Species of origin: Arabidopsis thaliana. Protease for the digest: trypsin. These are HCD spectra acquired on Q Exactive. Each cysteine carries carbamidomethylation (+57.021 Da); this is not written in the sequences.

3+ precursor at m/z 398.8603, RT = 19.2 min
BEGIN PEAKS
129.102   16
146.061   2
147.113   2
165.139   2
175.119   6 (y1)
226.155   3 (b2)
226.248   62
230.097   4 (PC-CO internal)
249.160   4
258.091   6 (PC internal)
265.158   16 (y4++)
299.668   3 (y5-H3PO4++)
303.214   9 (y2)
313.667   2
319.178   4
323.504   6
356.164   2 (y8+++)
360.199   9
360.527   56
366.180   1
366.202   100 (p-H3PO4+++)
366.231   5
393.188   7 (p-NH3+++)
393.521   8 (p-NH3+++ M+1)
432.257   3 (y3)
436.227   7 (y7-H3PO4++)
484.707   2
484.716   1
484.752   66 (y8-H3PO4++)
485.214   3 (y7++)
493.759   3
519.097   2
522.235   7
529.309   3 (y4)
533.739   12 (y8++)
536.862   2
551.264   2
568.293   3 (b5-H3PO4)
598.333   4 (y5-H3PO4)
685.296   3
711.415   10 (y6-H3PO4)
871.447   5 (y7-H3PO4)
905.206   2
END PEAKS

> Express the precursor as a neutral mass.
Computed: 1193.559 Da. Method: (m/z − 1.00728) × 3.

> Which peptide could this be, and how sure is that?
{"KPCLS[Phospho]PEKR": "99%"}